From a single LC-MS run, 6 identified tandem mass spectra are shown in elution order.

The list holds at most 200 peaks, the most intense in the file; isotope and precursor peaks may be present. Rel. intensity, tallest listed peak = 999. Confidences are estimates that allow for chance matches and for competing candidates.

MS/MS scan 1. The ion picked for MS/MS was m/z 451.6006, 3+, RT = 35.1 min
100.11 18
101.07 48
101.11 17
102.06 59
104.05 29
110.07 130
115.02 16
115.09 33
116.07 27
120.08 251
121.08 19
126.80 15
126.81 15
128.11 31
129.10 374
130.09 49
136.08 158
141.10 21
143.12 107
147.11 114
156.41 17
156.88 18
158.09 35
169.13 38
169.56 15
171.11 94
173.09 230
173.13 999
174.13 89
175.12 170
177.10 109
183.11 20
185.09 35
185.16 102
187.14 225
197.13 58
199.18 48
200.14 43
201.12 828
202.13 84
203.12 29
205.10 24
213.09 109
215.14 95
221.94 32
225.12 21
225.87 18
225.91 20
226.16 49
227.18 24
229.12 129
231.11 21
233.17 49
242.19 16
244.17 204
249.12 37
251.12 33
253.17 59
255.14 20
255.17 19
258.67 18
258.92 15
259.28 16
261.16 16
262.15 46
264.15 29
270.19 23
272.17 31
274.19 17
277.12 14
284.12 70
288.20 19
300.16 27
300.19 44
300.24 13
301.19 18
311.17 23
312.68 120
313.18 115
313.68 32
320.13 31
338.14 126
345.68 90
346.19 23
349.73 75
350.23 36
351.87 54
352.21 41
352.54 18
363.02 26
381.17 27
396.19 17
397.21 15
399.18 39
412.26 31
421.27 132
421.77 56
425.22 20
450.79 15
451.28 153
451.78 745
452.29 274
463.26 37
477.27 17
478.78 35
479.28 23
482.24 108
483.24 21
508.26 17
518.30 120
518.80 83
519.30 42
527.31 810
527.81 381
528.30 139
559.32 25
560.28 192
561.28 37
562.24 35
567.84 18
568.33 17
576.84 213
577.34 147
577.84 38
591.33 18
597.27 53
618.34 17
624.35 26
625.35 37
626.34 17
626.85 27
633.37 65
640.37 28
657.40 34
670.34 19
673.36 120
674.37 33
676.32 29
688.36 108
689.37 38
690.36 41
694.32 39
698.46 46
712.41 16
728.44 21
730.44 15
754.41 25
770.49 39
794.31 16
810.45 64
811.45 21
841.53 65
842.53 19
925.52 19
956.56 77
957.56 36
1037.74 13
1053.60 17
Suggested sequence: SLVPDALERKPK 99%
PTMs: none; Chemical formula: C60H105N17O18; Intensity explained: 47%; Measured neutral mass: 1351.780 Da; Order not shown by the fragments: S1-L2, E8-K10
Fragment annotation: 101.11 (K immonium) | 102.06 (E immonium) | 129.10 (y1-H2O+) | 130.09 (y1-NH3+) | 147.11 (y1+) | 169.13 (internal-VP-CO) | 173.13 (a2+) | 174.13 (a2+ 13C) | 183.11 (b2-H2O+) | 185.09 (internal-PD-CO) | 197.13 (internal-VP) | 201.12 (b2+) | 202.13 (b2+ 13C) | 213.09 (internal-PD) | 226.16 (y2-H2O+) | 244.17 (y2+) | 284.12 (internal-PDA) | 300.16 (internal-DAL) | 300.19 (b3+) | 351.87 (y9+++) | 352.21 (y9+++ 13C) | 352.54 (y9+++ 13C2) | 397.21 (internal-PDAL) | 412.26 (y7-H2O++) | 421.27 (y7++) | 421.77 (y7++ 13C) | 478.78 (y8++) | 479.28 (y8++ 13C) | 518.30 (y9-H2O++) | 518.80 (y9-H2O++ 13C) | 519.30 (y9-H2O++ 13C2) | 527.31 (y9++) | 527.81 (y9++ 13C) | 567.84 (y10-H2O++) | 568.33 (y10-H2O++ 13C) | 576.84 (y10++) | 577.34 (y10++ 13C) | 577.84 (y10++ 13C2) | 657.40 (y5+) | 770.49 (y6+) | 841.53 (y7+) | 842.53 (y7+ 13C) | 956.56 (y8+) | 957.56 (y8+ 13C) | 1053.60 (y9+)

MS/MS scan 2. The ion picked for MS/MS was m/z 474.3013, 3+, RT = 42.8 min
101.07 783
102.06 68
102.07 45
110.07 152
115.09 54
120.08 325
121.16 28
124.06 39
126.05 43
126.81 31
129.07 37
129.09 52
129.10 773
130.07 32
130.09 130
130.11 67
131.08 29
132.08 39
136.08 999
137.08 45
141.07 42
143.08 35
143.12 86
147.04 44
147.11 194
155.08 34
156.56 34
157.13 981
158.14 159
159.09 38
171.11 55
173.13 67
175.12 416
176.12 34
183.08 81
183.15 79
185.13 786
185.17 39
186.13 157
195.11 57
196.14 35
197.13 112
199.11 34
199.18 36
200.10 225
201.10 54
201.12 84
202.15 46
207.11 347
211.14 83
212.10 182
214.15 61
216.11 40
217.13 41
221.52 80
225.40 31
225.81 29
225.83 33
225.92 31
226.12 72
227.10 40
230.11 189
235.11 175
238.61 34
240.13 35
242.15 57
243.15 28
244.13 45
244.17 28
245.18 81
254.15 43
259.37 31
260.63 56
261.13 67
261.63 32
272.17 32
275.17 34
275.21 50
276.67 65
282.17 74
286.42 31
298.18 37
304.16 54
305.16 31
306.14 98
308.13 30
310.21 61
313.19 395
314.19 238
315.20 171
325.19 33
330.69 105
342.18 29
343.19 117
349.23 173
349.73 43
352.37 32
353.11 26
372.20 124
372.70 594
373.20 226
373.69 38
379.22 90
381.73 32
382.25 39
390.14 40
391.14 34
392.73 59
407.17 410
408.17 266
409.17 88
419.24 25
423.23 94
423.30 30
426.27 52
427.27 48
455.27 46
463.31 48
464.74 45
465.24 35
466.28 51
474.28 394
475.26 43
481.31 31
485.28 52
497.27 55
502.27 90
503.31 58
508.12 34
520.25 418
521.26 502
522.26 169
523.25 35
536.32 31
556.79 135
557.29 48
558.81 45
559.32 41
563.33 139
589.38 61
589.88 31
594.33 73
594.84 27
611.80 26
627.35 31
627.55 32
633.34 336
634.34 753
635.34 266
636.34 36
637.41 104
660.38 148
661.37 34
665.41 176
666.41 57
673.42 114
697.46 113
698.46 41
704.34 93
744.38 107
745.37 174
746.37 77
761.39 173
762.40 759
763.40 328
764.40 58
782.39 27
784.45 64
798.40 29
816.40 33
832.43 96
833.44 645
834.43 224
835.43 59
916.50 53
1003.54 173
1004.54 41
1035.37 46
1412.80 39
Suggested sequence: KDPGVKVPLVLQK 90%
PTMs: none; Chemical formula: C66H117N17O17; Intensity explained: 14%; Measured neutral mass: 1419.882 Da; Order not shown by the fragments: K1-D2, P3-V5, P8-L9, V10-L11
Fragment annotation: 101.07 (Q immonium) | 102.07 (Q immonium 13C) | 129.10 (y1-H2O+) | 130.09 (y1-NH3+) | 130.11 (y1-H2O+ 13C) | 147.11 (y1+) | 226.12 (b2-H2O+) | 227.10 (b2-NH3+) | 240.13 (b5-H2O++) | 244.13 (b2+) | 244.17 (y4++) | 275.17 (y2+) | 313.19 (b6++) | 349.23 (y6++) | 349.73 (y6++ 13C) | 497.27 (b5+) | 589.38 (y11++) | 589.88 (y11++ 13C) | 697.46 (y6+) | 698.46 (y6+ 13C)
Further peaks fit a co-eluting peptide: ARNLPLPPPPPPR [z=3] - 175.12 (y1+) | 342.18 (b3+) | 466.28 (y4+) | 563.33 (y5+) | 660.38 (y6+) | 665.41 (b6+)

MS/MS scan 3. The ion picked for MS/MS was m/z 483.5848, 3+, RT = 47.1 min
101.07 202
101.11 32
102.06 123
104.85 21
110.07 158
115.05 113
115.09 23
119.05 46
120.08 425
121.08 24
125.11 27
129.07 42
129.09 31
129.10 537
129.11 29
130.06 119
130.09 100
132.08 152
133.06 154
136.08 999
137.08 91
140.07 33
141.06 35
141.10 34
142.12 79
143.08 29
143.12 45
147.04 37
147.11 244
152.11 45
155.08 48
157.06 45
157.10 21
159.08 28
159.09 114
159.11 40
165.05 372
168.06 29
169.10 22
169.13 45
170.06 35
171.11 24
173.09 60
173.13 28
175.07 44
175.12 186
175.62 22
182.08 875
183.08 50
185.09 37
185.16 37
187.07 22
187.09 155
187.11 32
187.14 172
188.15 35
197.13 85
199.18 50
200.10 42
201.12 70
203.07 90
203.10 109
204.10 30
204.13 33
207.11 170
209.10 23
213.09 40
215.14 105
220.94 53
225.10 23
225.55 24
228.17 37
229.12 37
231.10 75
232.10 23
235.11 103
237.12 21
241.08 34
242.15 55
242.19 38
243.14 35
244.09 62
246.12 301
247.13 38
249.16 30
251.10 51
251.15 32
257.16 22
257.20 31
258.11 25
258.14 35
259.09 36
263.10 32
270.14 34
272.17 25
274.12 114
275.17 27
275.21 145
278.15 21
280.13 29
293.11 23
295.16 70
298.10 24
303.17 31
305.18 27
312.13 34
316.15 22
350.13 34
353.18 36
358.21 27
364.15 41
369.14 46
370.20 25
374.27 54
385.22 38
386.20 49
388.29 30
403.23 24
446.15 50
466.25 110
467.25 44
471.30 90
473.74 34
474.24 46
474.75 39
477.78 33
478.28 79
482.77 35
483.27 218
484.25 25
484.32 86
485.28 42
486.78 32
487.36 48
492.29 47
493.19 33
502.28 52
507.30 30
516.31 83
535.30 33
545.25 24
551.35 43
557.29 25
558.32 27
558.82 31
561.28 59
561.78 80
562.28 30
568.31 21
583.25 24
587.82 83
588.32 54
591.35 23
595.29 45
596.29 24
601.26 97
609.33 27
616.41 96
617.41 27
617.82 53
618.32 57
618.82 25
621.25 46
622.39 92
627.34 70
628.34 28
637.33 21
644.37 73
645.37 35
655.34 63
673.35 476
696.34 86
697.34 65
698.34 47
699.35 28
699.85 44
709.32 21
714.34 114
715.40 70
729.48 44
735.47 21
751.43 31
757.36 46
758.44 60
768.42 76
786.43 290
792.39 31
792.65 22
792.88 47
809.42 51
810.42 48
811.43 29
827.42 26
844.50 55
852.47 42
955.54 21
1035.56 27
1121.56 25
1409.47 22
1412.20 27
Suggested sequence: AYEEQLAQLQQK 99%
PTMs: none; Chemical formula: C63H101N17O22; Intensity explained: 22%; Measured neutral mass: 1447.733 Da; Order not shown by the fragments: A1-Y2
Fragment annotation: 101.07 (Q immonium) | 101.11 (K immonium) | 102.06 (E immonium) | 129.10 (y1-H2O+) | 130.09 (y1-NH3+) | 136.08 (Y immonium) | 137.08 (Y immonium 13C) | 147.11 (y1+) | 207.11 (a2+) | 235.11 (b2+) | 257.16 (y2-H2O+) | 258.14 (y2-NH3+) | 275.17 (y2+) | 358.21 (y6++) | 364.15 (b3+) | 385.22 (y3-H2O+) | 386.20 (y3-NH3+) | 403.23 (y3+) | 493.19 (b4+) | 516.31 (y4+) | 621.25 (b5+) | 627.34 (y5-NH3+) | 644.37 (y5+) | 715.40 (y6+)

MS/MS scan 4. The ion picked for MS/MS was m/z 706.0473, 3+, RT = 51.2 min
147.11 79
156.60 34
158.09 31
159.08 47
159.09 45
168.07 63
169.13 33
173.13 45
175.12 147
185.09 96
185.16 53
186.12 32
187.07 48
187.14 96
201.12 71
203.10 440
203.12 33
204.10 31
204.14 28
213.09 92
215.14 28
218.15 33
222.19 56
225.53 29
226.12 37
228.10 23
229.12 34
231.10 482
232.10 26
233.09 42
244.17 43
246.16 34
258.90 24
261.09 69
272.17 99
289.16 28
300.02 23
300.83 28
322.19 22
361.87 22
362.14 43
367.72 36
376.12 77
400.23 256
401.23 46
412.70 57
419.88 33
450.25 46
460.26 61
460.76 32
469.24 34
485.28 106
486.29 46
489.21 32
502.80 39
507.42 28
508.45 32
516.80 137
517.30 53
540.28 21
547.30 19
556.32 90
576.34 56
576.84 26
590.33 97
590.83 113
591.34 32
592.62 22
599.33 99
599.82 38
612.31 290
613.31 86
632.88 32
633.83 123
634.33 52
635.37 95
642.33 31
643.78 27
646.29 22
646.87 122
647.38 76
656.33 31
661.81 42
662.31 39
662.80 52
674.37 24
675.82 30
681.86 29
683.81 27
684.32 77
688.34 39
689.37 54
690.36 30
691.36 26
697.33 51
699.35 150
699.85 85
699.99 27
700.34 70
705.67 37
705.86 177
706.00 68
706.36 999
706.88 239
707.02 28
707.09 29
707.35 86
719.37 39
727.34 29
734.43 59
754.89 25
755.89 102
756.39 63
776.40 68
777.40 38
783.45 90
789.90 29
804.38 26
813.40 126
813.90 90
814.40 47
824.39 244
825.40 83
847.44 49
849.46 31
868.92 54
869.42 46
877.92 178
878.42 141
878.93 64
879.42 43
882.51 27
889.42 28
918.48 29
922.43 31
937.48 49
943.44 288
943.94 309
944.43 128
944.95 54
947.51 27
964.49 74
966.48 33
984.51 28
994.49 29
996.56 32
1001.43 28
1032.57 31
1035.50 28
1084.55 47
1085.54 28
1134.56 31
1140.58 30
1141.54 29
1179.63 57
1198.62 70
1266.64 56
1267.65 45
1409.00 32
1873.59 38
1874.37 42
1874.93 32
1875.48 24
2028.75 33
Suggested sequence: KSPRPAGPQLFLPDPDPQR 90%
PTMs: none; Chemical formula: C95H150N28O27; Intensity explained: 18%; Measured neutral mass: 2115.120 Da; Order not shown by the fragments: K1-Q9, P15-D16, P17-Q18
Fragment annotation: 158.09 (y1-NH3+) | 175.12 (y1+) | 226.12 (internal-PAG) | 400.23 (y3+) | 401.23 (y3+ 13C) | 412.70 (y7++) | 460.26 (b9++) | 460.76 (b9++ 13C) | 469.24 (y8++) | 516.80 (b10++) | 517.30 (b10++ 13C) | 590.33 (b11++) | 590.83 (b11++ 13C) | 612.31 (y5+) | 613.31 (y5+ 13C) | 646.87 (b12++) | 647.38 (b12++ 13C) | 727.34 (y6+) | 824.39 (y7+) | 825.40 (y7+ 13C) | 937.48 (y8+) | 1084.55 (y9+)

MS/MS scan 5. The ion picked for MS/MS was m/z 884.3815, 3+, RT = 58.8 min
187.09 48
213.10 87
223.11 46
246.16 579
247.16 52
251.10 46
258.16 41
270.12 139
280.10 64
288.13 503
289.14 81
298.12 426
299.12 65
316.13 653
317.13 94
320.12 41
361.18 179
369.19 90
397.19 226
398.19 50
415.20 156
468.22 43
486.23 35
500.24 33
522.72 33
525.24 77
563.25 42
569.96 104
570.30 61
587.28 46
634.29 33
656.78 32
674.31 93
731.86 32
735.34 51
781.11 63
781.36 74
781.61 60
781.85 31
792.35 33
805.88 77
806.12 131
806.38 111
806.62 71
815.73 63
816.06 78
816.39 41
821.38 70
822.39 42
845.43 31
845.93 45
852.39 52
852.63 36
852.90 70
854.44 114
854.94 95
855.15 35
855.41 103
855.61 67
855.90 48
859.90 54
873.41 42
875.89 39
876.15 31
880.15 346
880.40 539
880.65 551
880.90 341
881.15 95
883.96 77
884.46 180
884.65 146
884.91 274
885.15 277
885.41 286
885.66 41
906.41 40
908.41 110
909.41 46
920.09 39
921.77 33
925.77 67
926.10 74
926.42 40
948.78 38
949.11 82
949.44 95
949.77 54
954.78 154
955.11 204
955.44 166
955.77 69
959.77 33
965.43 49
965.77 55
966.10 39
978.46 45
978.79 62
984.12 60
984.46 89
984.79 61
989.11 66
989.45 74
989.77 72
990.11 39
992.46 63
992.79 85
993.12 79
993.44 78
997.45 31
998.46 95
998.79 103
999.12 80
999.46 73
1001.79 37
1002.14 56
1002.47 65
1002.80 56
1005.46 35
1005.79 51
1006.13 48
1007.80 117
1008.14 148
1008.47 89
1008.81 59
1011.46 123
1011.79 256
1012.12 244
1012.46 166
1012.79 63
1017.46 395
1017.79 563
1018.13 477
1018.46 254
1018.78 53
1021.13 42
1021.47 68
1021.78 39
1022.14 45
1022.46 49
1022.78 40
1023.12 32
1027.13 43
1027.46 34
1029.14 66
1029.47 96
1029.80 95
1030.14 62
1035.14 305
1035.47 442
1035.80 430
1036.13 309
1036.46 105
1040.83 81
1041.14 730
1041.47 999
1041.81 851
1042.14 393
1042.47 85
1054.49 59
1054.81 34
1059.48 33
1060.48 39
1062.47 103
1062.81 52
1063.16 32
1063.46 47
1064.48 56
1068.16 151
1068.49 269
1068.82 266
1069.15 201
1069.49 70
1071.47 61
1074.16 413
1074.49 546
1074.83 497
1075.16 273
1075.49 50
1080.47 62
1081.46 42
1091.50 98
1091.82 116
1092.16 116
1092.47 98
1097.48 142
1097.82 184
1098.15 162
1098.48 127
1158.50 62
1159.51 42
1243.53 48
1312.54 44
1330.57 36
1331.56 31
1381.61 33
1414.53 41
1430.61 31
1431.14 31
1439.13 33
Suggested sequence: RGSFDATGNSSYSYSYSFSSSSIGH 90%
PTMs: none; Chemical formula: C114H159N31O43; Intensity explained: 5%; Measured neutral mass: 2650.123 Da; Order not shown by the fragments: R1-D5, S21-I23, G24-H25
Fragment annotation: 213.10 (y2+) | 500.24 (y5+) | 563.25 (b5+) | 587.28 (y6+) | 634.29 (b6+) | 656.78 (b13-H2O++) | 674.31 (y7+) | 735.34 (b7+) | 792.35 (b8+) | 821.38 (y8+) | 822.39 (y8+ 13C) | 906.41 (b9+) | 908.41 (y9+) | 909.41 (y9+ 13C) | 965.43 (a10+) | 993.44 (b10+) | 1062.47 (b11-H2O+) | 1071.47 (y10+) | 1080.47 (b11+) | 1158.50 (y11+) | 1159.51 (y11+ 13C) | 1243.53 (b12+) | 1312.54 (b13-H2O+) | 1330.57 (b13+) | 1331.56 (b13+ 13C)

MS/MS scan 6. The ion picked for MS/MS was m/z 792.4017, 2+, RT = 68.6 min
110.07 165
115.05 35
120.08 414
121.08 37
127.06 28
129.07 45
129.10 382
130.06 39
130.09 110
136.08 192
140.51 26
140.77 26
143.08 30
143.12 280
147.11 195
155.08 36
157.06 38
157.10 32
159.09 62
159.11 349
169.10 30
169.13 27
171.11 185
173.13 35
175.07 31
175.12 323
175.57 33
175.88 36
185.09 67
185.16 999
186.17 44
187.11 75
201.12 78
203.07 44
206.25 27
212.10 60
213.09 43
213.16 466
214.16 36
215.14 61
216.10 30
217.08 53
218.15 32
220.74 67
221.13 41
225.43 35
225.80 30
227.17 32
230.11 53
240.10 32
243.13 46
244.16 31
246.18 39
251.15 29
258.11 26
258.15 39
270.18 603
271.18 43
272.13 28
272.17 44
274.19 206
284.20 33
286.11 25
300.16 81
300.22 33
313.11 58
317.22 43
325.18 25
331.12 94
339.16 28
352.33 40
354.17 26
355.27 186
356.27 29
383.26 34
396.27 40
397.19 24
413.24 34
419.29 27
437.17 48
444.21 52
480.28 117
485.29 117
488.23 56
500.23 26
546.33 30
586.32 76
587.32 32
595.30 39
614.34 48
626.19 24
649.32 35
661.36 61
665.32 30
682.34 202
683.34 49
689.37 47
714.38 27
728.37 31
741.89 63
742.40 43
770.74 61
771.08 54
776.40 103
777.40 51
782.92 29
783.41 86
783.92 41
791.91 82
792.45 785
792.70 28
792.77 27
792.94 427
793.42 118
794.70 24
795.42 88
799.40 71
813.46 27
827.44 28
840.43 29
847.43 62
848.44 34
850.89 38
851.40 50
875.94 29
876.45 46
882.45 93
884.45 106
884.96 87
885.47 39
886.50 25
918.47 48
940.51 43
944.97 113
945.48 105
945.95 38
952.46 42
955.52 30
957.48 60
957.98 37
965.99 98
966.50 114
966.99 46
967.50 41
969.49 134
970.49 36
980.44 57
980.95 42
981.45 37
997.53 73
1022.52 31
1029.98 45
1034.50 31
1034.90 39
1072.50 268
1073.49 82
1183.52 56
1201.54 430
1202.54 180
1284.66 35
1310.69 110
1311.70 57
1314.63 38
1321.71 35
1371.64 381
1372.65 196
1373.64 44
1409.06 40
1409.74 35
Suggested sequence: VIGIECSSISDYAVK 99%
PTMs: none; Chemical formula: C69H114N16O24S; Intensity explained: 46%; Measured neutral mass: 1582.789 Da; Order not shown by the fragments: V1-I2
Fragment annotation: 129.10 (y1-H2O+) | 130.09 (y1-NH3+) | 136.08 (Y immonium) | 143.12 (internal-IG-CO) | 147.11 (y1+) | 157.06 (internal-SS-H2O) | 171.11 (internal-IG) | 173.13 (internal-SI-CO) | 175.07 (internal-SS) | 185.16 (a2+) | 186.17 (a2+ 13C) | 201.12 (internal-SI) | 203.07 (internal-SD) | 213.16 (b2+) | 215.14 (internal-IE-CO) | 243.13 (internal-IE) | 246.18 (y2+) | 270.18 (b3+) | 271.18 (b3+ 13C) | 284.20 (internal-IGI) | 300.16 (internal-GIE) | 317.22 (y3+) | 355.27 (a4+) | 356.27 (a4+ 13C) | 383.26 (b4+) | 413.24 (internal-IGIE) | 437.17 (internal-SDYA) | 480.28 (y4+) | 595.30 (y5+) | 665.32 (y6-NH3+) | 682.34 (y6+) | 683.34 (y6+ 13C) | 795.42 (y7+) | 882.45 (y8+) | 884.45 (b9-H2O+) | 952.46 (y9-NH3+) | 969.49 (y9+) | 970.49 (y9+ 13C) | 1072.50 (y10+) | 1183.52 (y11-H2O+) | 1201.54 (y11+) | 1202.54 (y11+ 13C) | 1314.63 (y12+) | 1371.64 (y13+) | 1372.65 (y13+ 13C)

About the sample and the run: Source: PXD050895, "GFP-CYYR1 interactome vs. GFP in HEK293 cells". organism=Homo sapiens. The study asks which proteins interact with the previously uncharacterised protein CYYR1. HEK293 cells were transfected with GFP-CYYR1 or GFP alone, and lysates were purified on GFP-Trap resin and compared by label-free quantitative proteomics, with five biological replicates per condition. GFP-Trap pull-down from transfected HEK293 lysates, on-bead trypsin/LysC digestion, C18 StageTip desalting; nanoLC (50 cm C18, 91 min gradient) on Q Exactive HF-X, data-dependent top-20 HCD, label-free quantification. Conditions of this sample: strain: HEK293; material: cell lysate; extract: GFP-Trap affinity pull-down. The digest was prepared with trypsin. Spectra were acquired by HCD fragmentation; the instrument was Q Exactive HF-X.